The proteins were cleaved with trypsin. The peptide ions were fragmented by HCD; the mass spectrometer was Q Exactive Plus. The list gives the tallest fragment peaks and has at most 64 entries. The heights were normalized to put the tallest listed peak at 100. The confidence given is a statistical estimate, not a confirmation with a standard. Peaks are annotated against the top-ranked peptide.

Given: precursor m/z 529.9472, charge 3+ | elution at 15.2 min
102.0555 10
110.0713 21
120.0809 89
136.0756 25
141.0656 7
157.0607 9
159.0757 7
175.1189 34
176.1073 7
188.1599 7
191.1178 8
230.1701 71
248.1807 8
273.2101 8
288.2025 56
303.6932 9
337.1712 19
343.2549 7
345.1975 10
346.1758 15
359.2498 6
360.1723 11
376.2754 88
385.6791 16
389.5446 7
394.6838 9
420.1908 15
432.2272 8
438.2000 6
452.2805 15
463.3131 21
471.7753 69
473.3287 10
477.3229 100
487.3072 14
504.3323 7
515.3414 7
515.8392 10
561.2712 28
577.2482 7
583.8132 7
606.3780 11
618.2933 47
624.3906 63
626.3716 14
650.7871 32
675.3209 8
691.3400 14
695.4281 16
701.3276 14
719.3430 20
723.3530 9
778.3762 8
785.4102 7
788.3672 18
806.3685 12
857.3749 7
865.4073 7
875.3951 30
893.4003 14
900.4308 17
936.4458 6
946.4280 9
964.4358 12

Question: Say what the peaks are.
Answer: y1 +K(+229.16) 376.2754, y2 +T 477.3229, y3 +F 624.3906, y4 +A 695.4281, b1 +(+229.16)-D 345.1975, b2 +S 432.2272, b3 +E 561.2712, b4 +G 618.2933, b5 +T 719.3430, b6 +S 806.3685, b7 +S 893.4003, b8 +A 964.4358, y1-NH3 359.2498, y3-H2O 606.3780, y3-H2O++ 303.6932, b5-H2O 701.3276, b6-H2O 788.3672, b7-H2O 875.3951, b8-H2O 946.4280, a6 778.3762, a7 865.4073, a8 936.4458, internal GT-H2O 141.0656, internal GT 159.0757, Imm-E 102.0555, Imm-F 120.0809, intact tag 230.1701

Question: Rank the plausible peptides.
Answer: {"(+229.16)-DSEGTSSAFTK(+229.16)": "99%"}